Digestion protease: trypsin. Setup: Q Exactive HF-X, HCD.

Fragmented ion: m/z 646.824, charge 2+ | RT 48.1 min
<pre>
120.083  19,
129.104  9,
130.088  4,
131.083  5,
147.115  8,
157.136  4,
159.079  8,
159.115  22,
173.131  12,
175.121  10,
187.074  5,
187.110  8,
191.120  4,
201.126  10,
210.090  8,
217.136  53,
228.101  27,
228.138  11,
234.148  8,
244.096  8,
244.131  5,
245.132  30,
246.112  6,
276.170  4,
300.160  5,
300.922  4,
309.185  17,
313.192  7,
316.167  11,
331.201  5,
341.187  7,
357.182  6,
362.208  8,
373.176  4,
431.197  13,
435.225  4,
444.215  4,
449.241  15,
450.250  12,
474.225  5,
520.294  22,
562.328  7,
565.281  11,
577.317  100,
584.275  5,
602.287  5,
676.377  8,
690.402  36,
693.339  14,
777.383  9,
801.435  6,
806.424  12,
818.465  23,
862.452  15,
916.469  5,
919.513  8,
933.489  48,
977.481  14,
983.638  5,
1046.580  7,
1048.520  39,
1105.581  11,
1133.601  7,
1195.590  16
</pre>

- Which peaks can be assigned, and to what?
  a2+ 217.136, y10+ 1048.520, b2+ 245.132, immonium F 120.083, y11+ 1195.590, y5+ 449.241, y8+ 862.452, y9+ 977.481, b4+ 431.197, b3+ 316.167, y1-H2O+ 129.104, y1+ 147.115, y2+ 234.148, y7+ 676.377, y4+ 362.208, y6+ 562.328, y1-NH3+ 130.088

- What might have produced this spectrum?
  #1 PFADWNISGASK (99%)